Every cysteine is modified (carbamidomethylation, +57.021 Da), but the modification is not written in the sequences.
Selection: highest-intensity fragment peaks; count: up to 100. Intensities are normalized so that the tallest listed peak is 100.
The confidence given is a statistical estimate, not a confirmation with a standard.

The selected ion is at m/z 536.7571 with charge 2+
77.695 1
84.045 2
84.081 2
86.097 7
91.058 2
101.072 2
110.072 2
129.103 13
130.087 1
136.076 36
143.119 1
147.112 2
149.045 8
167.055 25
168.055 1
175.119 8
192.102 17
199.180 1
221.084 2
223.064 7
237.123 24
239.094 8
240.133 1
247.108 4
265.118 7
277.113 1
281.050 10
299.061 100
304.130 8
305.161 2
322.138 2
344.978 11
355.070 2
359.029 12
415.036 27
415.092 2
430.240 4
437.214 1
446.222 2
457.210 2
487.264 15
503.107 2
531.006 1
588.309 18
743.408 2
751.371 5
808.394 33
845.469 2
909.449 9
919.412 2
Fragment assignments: 175.119 y1 +R | 430.240 y4 +PSA | 487.264 y5 +G | 588.309 y6 +T | 751.371 y7 +Y | 808.394 y8 +G | 909.449 y9 +T | 265.118 b2 +YT | 322.138 b3 +G | 446.222 y9-H2O²⁺ | 247.108 b2-H2O | 304.130 b3-H2O | 237.123 a2 | 136.076 Imm-Y
Candidate sequences:
1. YTGYTGPSAR, 99%
Modified residues: none
Intensity explained: 38%
Cleavages seen: 7 of 9
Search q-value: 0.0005
Precursor neutral mass: 1071.500 Da
Residues the ladder does not order: P7-A9

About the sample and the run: For digestion, trypsin was used. Analysis was carried out on Q Exactive HF.